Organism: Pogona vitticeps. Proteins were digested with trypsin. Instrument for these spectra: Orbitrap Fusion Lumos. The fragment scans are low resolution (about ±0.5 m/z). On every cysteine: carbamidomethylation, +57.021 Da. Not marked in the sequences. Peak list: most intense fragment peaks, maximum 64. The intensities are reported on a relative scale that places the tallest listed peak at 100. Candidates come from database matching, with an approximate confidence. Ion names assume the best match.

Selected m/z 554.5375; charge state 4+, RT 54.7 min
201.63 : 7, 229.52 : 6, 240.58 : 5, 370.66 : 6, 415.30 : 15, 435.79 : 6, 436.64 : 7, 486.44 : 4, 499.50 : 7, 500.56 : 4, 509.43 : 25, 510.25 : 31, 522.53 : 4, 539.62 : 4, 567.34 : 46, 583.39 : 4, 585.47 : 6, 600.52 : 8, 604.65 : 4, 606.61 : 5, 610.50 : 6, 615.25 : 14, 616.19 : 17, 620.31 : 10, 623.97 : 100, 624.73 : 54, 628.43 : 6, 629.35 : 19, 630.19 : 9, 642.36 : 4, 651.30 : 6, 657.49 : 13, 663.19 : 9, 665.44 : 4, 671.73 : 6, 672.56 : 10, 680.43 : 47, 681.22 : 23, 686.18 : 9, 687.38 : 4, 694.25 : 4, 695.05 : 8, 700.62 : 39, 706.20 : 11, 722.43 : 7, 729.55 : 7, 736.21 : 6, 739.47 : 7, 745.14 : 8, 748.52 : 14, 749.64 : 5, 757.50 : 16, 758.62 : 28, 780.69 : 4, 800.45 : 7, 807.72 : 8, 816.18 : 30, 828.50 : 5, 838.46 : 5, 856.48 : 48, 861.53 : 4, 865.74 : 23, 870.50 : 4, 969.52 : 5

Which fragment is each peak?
{"870.50": "y7", "509.43": "y8++", "623.97": "y10++", "680.43": "y11++", "758.62": "y13++", "816.18": "y14++", "865.74": "y15++", "663.19": "y17+++", "706.20": "y18+++", "486.44": "b4", "585.47": "b5", "700.62": "b6", "757.50": "b7", "856.48": "b8", "969.52": "b9", "620.31": "y16+++ or y5-H2O"}

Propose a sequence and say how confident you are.
VEEKVDGVINDFMTVHRAR
Chance of being right: 0.99
Not ruled out: none in contention